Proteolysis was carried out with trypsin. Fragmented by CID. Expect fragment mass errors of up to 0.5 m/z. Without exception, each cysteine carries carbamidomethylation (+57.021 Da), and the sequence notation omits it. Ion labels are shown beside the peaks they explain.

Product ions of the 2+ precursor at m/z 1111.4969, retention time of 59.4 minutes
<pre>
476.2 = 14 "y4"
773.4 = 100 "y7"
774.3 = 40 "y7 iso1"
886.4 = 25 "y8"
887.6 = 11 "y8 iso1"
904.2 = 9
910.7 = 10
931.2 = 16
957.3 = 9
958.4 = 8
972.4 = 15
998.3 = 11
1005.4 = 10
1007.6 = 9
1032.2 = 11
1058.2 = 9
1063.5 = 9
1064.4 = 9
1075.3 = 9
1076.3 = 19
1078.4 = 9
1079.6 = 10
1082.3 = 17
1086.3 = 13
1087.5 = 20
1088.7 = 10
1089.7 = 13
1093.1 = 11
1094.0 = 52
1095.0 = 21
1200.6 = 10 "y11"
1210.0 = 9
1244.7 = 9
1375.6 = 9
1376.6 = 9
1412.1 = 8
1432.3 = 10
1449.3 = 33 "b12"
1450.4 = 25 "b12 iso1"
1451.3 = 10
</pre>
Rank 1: LDMCDEEENEALPTVSLEK
Assignment confidence: 90%
Modified residues: only the fixed ones; Chemical formula: C91H148N22O38S2; Mass error: +1.2 ppm; Share of listed intensity explained: 39%; Backbone bonds with an ion: 4 of 18; Observed mass: 2220.979 Da; Order not shown by the fragments: L1-E8, N9-A11, P13-V15, S16-K19